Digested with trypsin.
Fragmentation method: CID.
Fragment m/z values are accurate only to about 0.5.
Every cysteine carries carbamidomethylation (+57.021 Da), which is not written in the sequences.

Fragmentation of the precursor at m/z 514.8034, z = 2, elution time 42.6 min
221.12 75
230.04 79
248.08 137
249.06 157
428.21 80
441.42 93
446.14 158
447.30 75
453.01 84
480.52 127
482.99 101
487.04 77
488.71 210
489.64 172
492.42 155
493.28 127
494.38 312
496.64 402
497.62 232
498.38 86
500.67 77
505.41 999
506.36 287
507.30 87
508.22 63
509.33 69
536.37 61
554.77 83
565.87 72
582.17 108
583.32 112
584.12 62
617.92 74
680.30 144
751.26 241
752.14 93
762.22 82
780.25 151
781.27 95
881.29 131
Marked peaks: 248.08 [y2+], 446.14 [y4+], 583.32 [b5+], 230.04 [y2-H2O+], 428.21 [y4-H2O+], 505.41 [p-H2O++]
What it could be:
- ELKPDVVTK: 0.90
Monoisotopic mass: 1027.5914 Da
Precursor mass error: +0.9 ppm
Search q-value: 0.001
Measured neutral mass: 1027.592 Da
Stretches of unproven order: E1-D5, T8-K9